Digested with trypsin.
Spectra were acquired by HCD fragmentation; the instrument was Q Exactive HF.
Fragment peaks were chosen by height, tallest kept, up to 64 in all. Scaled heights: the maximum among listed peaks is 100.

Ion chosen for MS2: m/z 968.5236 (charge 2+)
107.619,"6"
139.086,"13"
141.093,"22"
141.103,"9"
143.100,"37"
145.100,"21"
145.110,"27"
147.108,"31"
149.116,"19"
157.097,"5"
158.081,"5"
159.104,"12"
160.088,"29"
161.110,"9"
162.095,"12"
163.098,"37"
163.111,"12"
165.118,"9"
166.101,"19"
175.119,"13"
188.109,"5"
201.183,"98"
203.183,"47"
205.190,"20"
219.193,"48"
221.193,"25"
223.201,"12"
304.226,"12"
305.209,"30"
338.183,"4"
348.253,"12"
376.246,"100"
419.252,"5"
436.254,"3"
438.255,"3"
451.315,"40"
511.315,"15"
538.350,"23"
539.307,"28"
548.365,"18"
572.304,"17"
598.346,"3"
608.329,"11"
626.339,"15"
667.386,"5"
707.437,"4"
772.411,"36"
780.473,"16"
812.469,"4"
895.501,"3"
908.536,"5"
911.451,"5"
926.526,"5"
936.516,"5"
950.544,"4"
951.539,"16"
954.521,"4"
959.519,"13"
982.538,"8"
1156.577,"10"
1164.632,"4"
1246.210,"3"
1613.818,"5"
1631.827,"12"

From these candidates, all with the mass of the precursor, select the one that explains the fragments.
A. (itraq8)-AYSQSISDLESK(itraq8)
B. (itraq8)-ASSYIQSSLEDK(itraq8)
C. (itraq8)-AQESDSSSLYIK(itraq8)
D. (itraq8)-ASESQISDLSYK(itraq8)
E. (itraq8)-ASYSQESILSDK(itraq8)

A fits best.

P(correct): 0.99
Ion assignments:
- 305.209: cleaved tag
- 348.253: a1
- 376.246: b1
- 451.315: y1
- 511.315: a2
- 538.350: y2
- 539.307: b2
- 598.346: a3
- 608.329: b3-H2O
- 626.339: b3
- 667.386: y3
- 780.473: y4
- 895.501: y5
- 926.526: a6
- 936.516: b6-H2O
- 954.521: b6
- 959.519: parent-H2O^2
- 982.538: y6
- 1156.577: b8
- 1164.632: y8-H2O